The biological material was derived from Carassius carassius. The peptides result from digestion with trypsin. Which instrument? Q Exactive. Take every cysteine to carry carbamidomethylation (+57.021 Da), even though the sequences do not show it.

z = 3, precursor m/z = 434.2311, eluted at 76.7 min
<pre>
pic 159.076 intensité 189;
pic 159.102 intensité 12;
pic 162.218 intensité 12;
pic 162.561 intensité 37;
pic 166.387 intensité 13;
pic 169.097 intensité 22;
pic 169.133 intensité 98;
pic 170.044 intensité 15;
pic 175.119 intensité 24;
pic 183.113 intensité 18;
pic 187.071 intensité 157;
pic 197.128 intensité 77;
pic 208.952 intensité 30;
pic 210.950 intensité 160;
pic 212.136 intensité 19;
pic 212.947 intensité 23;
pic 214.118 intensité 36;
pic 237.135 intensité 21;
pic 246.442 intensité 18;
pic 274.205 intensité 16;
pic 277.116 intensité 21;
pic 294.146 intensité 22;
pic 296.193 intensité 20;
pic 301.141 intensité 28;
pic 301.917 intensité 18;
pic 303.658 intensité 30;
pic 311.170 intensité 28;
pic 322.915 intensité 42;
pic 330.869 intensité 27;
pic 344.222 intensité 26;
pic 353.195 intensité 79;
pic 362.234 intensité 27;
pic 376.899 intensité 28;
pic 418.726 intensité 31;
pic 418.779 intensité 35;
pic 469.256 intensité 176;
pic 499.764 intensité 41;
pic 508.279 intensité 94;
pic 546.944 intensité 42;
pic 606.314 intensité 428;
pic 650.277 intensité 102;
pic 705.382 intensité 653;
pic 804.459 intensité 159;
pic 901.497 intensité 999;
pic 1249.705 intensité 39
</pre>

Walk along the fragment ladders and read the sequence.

The precursor sits at m/z 434.2311 with charge 3+, so the neutral mass is 1299.671 Da.

y series, reading in from the C-terminus, initial value water plus a proton (19.018):
y1 175.119: +156.101 = R
y3 469.256: +294.137 = a gap consistent with F + F
y4 606.314: +137.058 = H
y5 705.382: +99.068 = V
y6 804.459: +99.077 = V
y7 901.497: +97.038 = P
What is left from the last y ion to MH+: 399.18 = a gap, not read here

Partial sequence: [399.18]PVVH[294.137]R.

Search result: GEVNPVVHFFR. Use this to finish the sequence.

Gap 399.18 -> GEVN (399.175)
Gap 294.137 -> FF (294.137)
Calculated mass 1299.672 Da; observed 1299.671 Da.

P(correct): 99%
Fragment annotation:
175.119: y1 +R
469.256: y3 +FF
606.314: y4 +H
303.658: y4^2
705.382: y5 +V
353.195: y5^2
804.459: y6 +V
901.497: y7 +P
508.279: y8^2 +N
187.071: b2 +GE
499.764: y8-NH3^2
159.076: a2
169.133: internal PV-CO
197.128: internal PV
214.118: internal VN
237.135: internal VH
311.170: internal VNP